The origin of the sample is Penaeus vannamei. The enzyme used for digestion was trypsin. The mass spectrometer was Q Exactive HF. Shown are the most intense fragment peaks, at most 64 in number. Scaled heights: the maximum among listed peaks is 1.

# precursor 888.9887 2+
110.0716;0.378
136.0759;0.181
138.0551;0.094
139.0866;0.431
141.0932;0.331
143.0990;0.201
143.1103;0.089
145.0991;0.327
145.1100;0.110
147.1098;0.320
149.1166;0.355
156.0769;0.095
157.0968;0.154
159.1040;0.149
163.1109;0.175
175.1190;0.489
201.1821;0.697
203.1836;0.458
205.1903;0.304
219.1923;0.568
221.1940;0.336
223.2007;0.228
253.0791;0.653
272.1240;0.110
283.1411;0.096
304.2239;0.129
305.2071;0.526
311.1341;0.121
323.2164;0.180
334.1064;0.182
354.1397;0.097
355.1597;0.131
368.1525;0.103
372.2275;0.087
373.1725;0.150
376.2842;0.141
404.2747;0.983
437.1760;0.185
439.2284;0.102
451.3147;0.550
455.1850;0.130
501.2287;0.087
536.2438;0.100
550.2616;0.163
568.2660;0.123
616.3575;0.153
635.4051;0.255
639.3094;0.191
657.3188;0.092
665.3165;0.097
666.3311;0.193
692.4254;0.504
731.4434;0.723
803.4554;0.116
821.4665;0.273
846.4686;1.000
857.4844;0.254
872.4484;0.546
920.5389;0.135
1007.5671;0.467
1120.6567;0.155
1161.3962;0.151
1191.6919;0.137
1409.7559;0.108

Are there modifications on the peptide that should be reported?
Yes, list an iTRAQ 8-plex tag on K16.

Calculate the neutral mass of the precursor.
Result 1775.963 Da; calc: (m/z − 1.00728) × 2.

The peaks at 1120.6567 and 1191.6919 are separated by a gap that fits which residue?
The gap equals 71.0352 and corresponds to alanine (A), which has a residue mass of 71.0371.

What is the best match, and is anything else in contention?
EAGAGSLAISVEGPSK(itraq8)
Conf.: almost certain

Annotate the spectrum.
451.3147 y1, 635.4051 y3, 692.4254 y4, 821.4665 y5, 920.5389 y6, 1007.5671 y7, 1120.6567 y8, 1191.6919 y9, 657.3188 b8, 803.4554 y5-H2O, 311.1341 b4-H2O, 368.1525 b5-H2O, 455.1850 b6-H2O, 568.2660 b7-H2O, 639.3094 b8-H2O

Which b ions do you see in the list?
b8.

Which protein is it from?
Putative filamin-A isoform X4 (C7M84_021889, A0A3R7Q393), residues 538 to 553.